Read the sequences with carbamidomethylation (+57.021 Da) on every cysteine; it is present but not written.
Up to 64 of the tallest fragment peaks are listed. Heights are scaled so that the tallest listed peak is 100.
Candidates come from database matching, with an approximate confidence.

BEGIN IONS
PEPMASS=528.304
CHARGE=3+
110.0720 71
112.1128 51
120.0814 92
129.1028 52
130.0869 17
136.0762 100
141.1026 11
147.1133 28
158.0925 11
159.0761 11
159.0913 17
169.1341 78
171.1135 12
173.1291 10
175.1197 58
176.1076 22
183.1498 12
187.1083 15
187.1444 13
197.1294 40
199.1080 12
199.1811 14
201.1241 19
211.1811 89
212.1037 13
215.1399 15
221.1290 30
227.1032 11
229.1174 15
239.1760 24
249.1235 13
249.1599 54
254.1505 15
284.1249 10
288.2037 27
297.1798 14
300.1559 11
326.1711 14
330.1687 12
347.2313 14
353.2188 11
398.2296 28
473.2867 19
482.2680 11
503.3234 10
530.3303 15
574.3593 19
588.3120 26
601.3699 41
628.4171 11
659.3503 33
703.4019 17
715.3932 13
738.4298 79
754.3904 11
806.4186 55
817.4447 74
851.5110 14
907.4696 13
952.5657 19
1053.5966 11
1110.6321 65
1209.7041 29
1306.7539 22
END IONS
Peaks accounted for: y1 +R at 175.1197; y2 +L at 288.2037; y4 +IE at 530.3303; y5 +A at 601.3699; y6 +H at 738.4298; y7 +I at 851.5110; y8 +T at 952.5657; y9 +T at 1053.5966; y10 +G at 1110.6321; y11 +V at 1209.7041; y12 +P at 1306.7539; y1-NH3 at 158.0925; a2 at 249.1599; internal-PVG at 254.1505; imm(H) at 110.0720; imm(Y) at 136.0762
Match: YIPVGTTIHAIELR
Reliability: almost certain
Formula: C73H119N19O20 | Organism: Streptomyces rimosus | Precursor neutral mass: 1581.890 Da

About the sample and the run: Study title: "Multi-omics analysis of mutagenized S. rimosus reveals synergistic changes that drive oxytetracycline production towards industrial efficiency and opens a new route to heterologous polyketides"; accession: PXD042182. The sample was obtained from Streptomyces rimosus subsp. rimosus. Conditions of this sample: material: cells. Protein cleavage by trypsin. MS instrument: Q Exactive HF. These are deconvoluted peaks, so an ion of higher charge, the precursor included, can appear at its 1+ m/z.